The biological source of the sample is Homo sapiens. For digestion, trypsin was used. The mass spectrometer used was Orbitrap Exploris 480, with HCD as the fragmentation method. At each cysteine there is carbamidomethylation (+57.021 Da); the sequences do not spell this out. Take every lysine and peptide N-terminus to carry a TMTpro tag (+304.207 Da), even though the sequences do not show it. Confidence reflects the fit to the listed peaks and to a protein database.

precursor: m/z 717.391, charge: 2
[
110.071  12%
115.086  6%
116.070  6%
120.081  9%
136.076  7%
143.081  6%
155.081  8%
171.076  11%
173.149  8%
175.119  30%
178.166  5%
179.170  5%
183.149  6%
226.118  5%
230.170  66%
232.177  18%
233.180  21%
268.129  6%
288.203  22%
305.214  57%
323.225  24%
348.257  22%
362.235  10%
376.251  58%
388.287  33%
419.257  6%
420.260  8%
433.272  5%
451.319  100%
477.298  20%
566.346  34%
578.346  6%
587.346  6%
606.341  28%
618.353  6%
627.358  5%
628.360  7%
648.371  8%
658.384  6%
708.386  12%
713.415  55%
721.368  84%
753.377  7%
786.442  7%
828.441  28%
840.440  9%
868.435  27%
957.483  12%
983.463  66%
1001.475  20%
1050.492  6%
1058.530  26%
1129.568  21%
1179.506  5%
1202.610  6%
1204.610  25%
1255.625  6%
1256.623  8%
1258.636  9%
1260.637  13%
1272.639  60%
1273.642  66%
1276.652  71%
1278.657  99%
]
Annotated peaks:
  120.081 imm F
  305.214 intact tag
  348.257 a1
  376.251 b1
  451.319 y1
  477.298 b2
  566.346 y2
  578.346 a3
  606.341 b3
  708.386 parent-H2O++
  713.415 y3
  721.368 b4
  828.441 y4
  840.440 a5
  868.435 b5
  957.483 y5
  983.463 b6
  1058.530 y6
Sequence: ATEDFN[+0.9840]K
Reliability: near certain, 99%
PTMs: deamidation on N6
Chemical formula: C51[13C]14H102N10[15N]4O21
Calculated monoisotopic mass: 1432.7695 Da
Intensity explained: 45%
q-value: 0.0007
From protein: Fibrillin-1 (FBN1, P35555)
Species: Homo sapiens
Precursor neutral mass: 1432.767 Da